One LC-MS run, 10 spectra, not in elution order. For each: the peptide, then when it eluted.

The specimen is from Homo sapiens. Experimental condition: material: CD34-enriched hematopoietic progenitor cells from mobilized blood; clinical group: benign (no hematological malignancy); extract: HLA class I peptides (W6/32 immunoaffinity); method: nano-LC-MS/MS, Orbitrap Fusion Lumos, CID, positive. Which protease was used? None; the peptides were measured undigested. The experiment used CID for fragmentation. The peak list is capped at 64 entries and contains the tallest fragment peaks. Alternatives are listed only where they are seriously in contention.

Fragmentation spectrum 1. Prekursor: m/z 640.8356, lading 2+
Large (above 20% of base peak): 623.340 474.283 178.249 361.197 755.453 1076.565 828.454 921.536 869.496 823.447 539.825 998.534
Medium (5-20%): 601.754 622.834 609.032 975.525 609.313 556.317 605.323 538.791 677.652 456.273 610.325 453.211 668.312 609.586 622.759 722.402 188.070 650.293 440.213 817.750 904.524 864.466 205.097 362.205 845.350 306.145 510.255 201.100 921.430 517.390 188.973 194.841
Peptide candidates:
- GTADITLRFTW (99%)
Annotated peaks: 1076.565 b(10) | 828.454 b(8) | 823.447 y(6) | 975.525 b(9) | 609.313 y(4) | 538.791 b(10)++ | 453.211 y(3) | 722.402 y(5) | 440.213 b(5)-H2O | 205.097 y(1) | 306.145 y(2)
Likely also present: GLIENPALLRW [z=2] - 361.197 y(2) | 474.283 y(3) | 755.453 y(6) | 869.496 y(7) | 921.536 b(9)
Retention time: 84.4 min

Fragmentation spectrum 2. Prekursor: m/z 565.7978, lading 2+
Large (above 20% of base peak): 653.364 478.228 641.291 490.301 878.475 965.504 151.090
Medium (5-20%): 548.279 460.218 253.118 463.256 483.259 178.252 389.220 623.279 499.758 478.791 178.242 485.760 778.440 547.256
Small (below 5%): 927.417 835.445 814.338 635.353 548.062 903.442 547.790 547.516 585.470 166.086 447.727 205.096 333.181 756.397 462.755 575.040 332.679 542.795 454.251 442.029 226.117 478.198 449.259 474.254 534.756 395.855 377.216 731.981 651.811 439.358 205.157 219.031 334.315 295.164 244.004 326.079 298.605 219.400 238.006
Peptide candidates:
- KTFIYPQSF (99%)
Annotated peaks: 653.364 b(5) | 478.228 y(4) | 641.291 y(5) | 490.301 b(4) | 878.475 b(7) | 965.504 b(8) | 460.218 y(4)-H2O | 253.118 y(2) | 483.259 b(8)++ | 623.279 y(5)-H2O | 635.353 b(5)-H2O | 166.086 y(1) | 226.117 int. PQ | 474.254 b(8)-H2O++ | 377.216 b(3)
Retention time: 60.7 min

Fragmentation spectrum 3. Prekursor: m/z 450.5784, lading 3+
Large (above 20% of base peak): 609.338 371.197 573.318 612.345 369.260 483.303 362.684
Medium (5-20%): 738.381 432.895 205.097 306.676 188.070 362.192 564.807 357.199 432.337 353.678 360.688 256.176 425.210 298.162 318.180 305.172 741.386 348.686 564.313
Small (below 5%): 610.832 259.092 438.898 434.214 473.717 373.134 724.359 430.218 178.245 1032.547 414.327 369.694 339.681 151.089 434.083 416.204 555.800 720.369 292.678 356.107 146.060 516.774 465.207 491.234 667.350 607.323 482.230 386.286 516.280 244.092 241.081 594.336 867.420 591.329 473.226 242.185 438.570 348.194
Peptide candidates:
- RVINEEYKIW (99%)
Annotated peaks: 609.338 y(4) | 371.197 b(6)++ | 573.318 b(9)++ | 612.345 b(5) | 369.260 b(3) | 483.303 b(4) | 362.684 b(6)-NH3++ | 738.381 y(5) | 205.097 y(1) | 306.676 b(5)++ | 362.192 b(6)-H2O++ | 564.807 b(9)-NH3++ | 360.688 y(5)-H2O++ | 256.176 b(2) | 425.210 y(6)-H2O++ | 298.162 b(5)-NH3++ | 318.180 y(2) | 305.172 y(4)++ | 741.386 b(6) | 564.313 b(9)-H2O++ | 259.092 int. EE | 434.214 y(6)++ | 373.134 int. NEE | 724.359 b(6)-NH3 | 1032.547 b(8) | 369.694 y(5)++ | 720.369 y(5)-H2O | 516.774 b(8)++ | 491.234 y(7)++ | 482.230 y(7)-H2O++ | 244.092 int. NE | 241.081 int. EE-H2O | 594.336 b(5)-H2O | 867.420 y(6) | 591.329 y(4)-H2O | 242.185 int. KI
Retention time: 53.9 min

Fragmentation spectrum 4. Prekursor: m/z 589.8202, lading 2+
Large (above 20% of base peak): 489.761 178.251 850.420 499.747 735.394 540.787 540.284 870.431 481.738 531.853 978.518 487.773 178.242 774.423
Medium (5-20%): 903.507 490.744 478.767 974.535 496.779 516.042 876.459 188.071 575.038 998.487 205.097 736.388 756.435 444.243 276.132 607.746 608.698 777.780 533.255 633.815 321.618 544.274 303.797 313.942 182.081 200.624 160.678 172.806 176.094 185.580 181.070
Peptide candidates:
- VTKDGRVFAW (99%)
Annotated peaks: 489.761 y(8)++ | 850.420 y(7) | 735.394 y(6) | 540.787 y(9)++ M+1 | 540.284 y(9)++ | 978.518 y(8) | 487.773 b(9)++ | 903.507 b(8) | 478.767 b(9)-H2O++ | 974.535 b(9) | 205.097 y(1) | 756.435 b(7) | 444.243 b(4) | 276.132 y(2)
Retention time: 46.0 min

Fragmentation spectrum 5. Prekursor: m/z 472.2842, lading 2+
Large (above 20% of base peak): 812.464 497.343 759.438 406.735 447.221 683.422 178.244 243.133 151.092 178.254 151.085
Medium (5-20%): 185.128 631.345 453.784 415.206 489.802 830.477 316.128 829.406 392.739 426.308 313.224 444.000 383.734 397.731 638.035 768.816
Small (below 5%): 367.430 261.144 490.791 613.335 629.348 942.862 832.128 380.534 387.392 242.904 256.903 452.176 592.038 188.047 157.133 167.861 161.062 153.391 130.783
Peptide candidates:
- LAKLAWEL (99%)
Annotated peaks: 812.464 b(7) | 497.343 b(5) | 759.438 y(6) | 406.735 b(7)++ | 447.221 y(3) | 683.422 b(6) | 243.133 y(2)-H2O | 185.128 b(2) | 631.345 y(5) | 830.477 y(7) | 316.128 int. WE | 426.308 b(4) | 313.224 b(3) | 397.731 b(7)-H2O++ | 261.144 y(2) | 613.335 y(5)-H2O | 157.133 a(2)
Retention time: 70.5 min

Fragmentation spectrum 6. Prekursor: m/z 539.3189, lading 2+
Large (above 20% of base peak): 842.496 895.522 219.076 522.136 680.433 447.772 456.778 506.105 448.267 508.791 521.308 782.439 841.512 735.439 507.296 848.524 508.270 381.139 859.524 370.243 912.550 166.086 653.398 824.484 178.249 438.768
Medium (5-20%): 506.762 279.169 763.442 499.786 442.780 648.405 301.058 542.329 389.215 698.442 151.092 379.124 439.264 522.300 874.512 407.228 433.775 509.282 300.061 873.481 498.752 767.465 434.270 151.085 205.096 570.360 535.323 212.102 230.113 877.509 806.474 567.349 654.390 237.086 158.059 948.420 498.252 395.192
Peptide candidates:
- QTLSLKQLF (99%)
Annotated peaks: 895.522 b(8)-NH3 | 447.772 b(8)-H2O++ | 456.778 b(8)++ | 448.267 b(8)-NH3++ | 782.439 b(7)-NH3 | 735.439 y(6) | 848.524 y(7) | 370.243 int. LKQ | 912.550 b(8) | 166.086 y(1) | 653.398 b(6)-H2O | 279.169 y(2) | 648.405 y(5) | 389.215 y(3)-H2O | 407.228 y(3) | 535.323 y(4) | 212.102 b(2)-H2O | 230.113 b(2)
Retention time: 73.8 min

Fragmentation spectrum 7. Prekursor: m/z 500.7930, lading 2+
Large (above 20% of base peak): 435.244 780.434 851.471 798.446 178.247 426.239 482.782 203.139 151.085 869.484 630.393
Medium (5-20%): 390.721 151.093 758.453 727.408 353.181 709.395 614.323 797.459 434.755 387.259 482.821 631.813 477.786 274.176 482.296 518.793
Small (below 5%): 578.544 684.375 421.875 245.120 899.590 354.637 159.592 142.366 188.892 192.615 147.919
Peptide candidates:
- ELQSRLAAL (95%)
Annotated peaks: 435.244 b(8)++ | 780.434 b(7)-H2O | 851.471 b(8)-H2O | 798.446 b(7) | 426.239 b(8)-H2O++ | 203.139 y(2) | 869.484 b(8) | 630.393 y(6) | 390.721 b(7)-H2O++ | 758.453 y(7) | 727.408 b(6) | 353.181 b(3)-H2O | 709.395 b(6)-H2O | 614.323 b(5) | 387.259 y(4) | 274.176 y(3)
Retention time: 50.2 min

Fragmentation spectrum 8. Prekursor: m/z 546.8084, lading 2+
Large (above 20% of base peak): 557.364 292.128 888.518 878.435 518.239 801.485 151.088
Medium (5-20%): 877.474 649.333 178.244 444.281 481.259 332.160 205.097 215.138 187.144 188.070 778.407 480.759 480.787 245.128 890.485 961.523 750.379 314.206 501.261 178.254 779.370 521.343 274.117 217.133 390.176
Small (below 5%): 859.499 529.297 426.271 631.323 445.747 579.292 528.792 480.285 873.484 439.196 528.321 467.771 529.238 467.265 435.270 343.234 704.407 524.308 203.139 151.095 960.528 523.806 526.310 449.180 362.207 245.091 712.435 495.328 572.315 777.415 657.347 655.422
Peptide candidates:
- KTLTLPFSW (99%)
Annotated peaks: 557.364 b(5) | 292.128 y(2) | 888.518 b(8) | 518.239 y(4)-H2O | 801.485 b(7) | 649.333 y(5) | 444.281 b(4) | 332.160 int. PFS | 205.097 y(1) | 215.138 int. TL | 187.144 int. TL-CO | 245.128 int. PF | 750.379 y(6) | 274.117 y(2)-H2O | 217.133 int. PF-CO | 426.271 b(4)-H2O | 631.323 y(5)-H2O | 439.196 y(3) | 343.234 b(3)
Retention time: 84.9 min

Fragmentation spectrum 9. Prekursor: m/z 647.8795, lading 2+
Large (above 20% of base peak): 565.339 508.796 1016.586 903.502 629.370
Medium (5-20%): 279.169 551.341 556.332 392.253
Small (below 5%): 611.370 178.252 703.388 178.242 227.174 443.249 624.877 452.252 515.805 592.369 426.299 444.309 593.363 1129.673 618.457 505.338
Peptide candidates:
- RVFSNVSIILF (90%)
Annotated peaks: 565.339 b(10)++ | 508.796 b(9)++ | 1016.586 b(9) | 903.502 b(8) | 279.169 y(2) | 556.332 b(10)-H2O++ | 392.253 y(3) | 703.388 b(6) | 227.174 int. II | 443.249 b(8)-H2O++ | 452.252 b(8)++ | 592.369 y(5) | 1129.673 b(10) | 505.338 y(4)
Retention time: 90.3 min

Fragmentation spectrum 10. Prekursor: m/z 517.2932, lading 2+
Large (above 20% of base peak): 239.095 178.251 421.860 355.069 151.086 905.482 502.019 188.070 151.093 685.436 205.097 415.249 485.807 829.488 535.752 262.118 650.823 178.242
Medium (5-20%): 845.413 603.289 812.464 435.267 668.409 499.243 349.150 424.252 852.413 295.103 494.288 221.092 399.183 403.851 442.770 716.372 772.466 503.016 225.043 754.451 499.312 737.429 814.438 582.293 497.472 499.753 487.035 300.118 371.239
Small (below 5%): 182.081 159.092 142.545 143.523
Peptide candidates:
- KSRLSISGW (99%)
Annotated peaks: 905.482 y(8) | 685.436 b(6) | 205.097 y(1) | 415.249 b(8)++ | 829.488 b(8) | 262.118 y(2) | 812.464 b(8)-NH3 | 668.409 b(6)-NH3 | 349.150 y(3) | 772.466 b(7) | 754.451 b(7)-H2O | 159.092 imm W
Retention time: 43.0 min